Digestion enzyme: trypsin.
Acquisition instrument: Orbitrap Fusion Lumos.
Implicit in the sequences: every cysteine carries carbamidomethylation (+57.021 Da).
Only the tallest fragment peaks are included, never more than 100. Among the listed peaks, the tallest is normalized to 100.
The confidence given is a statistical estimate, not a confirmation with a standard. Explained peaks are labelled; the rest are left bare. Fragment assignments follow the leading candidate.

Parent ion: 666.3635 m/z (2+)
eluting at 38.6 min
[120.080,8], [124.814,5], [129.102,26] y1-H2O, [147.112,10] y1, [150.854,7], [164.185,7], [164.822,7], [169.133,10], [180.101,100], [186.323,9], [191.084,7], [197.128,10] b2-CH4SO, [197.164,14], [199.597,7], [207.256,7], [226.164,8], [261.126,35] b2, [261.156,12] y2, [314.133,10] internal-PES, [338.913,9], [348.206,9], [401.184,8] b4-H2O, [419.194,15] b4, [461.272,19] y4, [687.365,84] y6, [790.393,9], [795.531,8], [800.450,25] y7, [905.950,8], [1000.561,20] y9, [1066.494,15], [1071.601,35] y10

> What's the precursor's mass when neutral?
With 1.00728 as the proton mass, (m/z − 1.00728) × 2 = 1330.712 Da.

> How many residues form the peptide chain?
12 residues.

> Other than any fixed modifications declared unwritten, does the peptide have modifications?
Yes, the peptide has oxidation on M2.

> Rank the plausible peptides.
LM[+15.9949]ASLLPESLNK (confidence 0.99)

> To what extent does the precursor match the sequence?
Error in ppm: -3.1 (calculated m/z 666.3656).

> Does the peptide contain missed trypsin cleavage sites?
Missed sites: 0.

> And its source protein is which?
Aminotransferase (Fjoh_2591, A5FGQ7), residues 87 to 98.

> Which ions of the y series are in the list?
y1, y2, y4, y6, y7, y9 and y10.